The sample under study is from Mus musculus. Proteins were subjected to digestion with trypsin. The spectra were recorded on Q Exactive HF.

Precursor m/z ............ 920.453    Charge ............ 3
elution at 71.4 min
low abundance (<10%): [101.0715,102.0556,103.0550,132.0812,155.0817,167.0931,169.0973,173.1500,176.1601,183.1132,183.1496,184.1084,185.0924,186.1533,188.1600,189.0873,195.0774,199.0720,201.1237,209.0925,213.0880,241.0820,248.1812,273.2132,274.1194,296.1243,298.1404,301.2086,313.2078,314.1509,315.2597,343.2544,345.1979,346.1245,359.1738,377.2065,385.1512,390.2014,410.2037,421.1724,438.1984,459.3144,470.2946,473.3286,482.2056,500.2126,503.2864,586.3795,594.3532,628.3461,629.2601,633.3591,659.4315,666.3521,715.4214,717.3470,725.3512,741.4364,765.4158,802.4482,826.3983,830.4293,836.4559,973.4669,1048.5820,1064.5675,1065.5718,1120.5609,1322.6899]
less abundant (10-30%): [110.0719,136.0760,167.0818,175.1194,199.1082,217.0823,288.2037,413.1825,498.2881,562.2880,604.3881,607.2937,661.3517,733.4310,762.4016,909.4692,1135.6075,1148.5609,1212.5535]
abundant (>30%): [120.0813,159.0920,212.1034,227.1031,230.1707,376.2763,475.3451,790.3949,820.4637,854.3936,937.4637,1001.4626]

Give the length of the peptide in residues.
Its length is 19 residues.

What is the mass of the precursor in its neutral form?
The neutral mass is 2758.337 Da, from (m/z − 1.00728) × 3.

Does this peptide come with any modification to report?
Yes, the peptide carries a TMT 6/10/11-plex tag on the N-terminus, oxidation on M1 and a TMT 6/10/11-plex tag on K19.

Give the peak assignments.
mz,ion
101.0715,immonium Q
102.0556,immonium E
120.0813,immonium F
136.0760,immonium Y
159.0920,immonium W
184.1084,int PN-CO
189.0873,int SE-CO
199.0720,int SE-H2O
199.1082,int PE-CO
209.0925,int PE-H2O
212.1034,int PN
217.0823,int SE
227.1031,int PE
230.1707,whole tag
274.1194,int WS
346.1245,int SEE
359.1738,int FPN
376.2763,y1
377.2065,b1
413.1825,int PEW
421.1724,int QYE
438.1984,int PNPE
475.3451,y2
498.2881,b3-CH4SO
500.2126,int PEWS
562.2880,b3
586.3795,y3-H2O
604.3881,y3
629.2601,int PEWSE
661.3517,y9++
715.4214,y4-H2O
725.3512,b4
733.4310,y4
790.3949,b5-CH4SO
802.4482,y5-H2O
820.4637,y5
826.3983,a5
854.3936,b5
937.4637,b6-CH4SO
973.4669,a6
1001.4626,b6
1048.5820,y7
1135.6075,y8
1148.5609,b8-CH4SO
1212.5535,b8

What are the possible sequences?
(tmt)-M(ox)GQYEFPNPEWSEVSEEVK(tmt) [99%]

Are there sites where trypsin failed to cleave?
None present.

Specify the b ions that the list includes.
b1, b3, b4, b5, b6 and b8.